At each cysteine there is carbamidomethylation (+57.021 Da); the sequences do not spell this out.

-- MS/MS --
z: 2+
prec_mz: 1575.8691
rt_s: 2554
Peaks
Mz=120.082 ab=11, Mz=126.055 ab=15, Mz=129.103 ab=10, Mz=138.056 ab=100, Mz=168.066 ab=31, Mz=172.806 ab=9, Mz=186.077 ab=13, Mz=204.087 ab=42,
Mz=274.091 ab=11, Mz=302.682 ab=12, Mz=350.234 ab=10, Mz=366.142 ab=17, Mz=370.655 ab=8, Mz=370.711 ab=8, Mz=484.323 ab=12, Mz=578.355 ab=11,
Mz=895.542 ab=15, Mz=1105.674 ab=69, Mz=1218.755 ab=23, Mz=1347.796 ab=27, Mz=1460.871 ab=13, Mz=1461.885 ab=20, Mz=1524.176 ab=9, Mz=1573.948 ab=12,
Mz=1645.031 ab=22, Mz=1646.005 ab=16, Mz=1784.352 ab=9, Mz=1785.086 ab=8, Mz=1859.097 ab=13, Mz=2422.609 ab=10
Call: GGVEDEATLSAYVTIALLEIPLPVTNPIVR, good
Mods: none | Chemical formula: C143H236N34O45 | Calculated mass: 3149.7224 Da | Precursor error: +0.4 ppm | Intensity explained: 36% | Bond coverage: 8 of 29 | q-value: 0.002 | Protein: Pregnancy zone protein (PZP, P20742) | Residues: 1099-1128 | Taxon: Homo sapiens
Fragment assignments: 484.323 y4, 895.542 y8, 1105.674 y10, 1218.755 y11, 1347.796 y12, 1460.871 y13, 1573.948 y14, 1645.031 y15, 1461.885 y13 isotope

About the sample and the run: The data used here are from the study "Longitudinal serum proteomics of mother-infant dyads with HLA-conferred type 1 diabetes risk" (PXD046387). Sample species: Homo sapiens. Sample details: material: serum; clinical group: HLA-conferred type 1 diabetes risk; time: time of delivery. The protease used was trypsin. The measurements used Q Exactive HF as the mass spectrometer and HCD for fragmentation.